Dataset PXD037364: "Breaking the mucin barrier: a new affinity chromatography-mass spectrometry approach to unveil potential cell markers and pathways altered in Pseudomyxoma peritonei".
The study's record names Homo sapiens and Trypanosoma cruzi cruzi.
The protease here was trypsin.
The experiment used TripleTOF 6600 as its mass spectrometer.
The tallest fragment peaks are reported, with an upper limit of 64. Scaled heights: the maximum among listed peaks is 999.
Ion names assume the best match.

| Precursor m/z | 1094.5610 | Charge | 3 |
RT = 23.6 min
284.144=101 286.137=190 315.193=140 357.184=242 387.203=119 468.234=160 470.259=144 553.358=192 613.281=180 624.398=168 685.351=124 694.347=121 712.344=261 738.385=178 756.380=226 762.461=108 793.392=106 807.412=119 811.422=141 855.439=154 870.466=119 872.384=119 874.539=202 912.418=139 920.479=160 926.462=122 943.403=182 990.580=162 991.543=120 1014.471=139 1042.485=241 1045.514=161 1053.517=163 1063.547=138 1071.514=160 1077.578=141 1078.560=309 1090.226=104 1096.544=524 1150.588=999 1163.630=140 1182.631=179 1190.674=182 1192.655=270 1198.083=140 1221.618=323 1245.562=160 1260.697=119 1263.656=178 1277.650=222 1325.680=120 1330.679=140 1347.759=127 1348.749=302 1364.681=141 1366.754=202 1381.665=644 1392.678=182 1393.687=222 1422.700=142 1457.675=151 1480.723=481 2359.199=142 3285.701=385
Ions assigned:
553.358,y4
624.398,y5 +A
874.539,y7 +LH
1260.697,y11
1347.759,y12 +S
1263.656,y23^2+
286.137,b3 +VAD
357.184,b4 +A
470.259,b5 +L
685.351,b7 +TN
756.380,b8 +A
1063.547,b11 +VAH
1277.650,b13 +VD
1392.678,b14 +D
738.385,b8-H2O
1364.681,a14
1393.687,b14 isotope
Best match: VADALTNAVAHVDDM[+15.9949]PNALSALSDLHAHKLR - 90%
Mods: oxidation on M15 | Theoretical neutral mass: 3280.6623 Da | Precursor mass error: -0.3 ppm | Matched intensity: 23% | Cleavages seen: 13 of 30 | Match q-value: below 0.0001 | From protein: Hemoglobin subunit alpha (HBA1, P69905) | Protein positions: 63-93 | Taxon: Homo sapiens | Order not fixed by the main ion series: V1-D3, T6-N7, V9-H11, V12-D13, M15-L19, A21-D24, L25-H26, H28-R31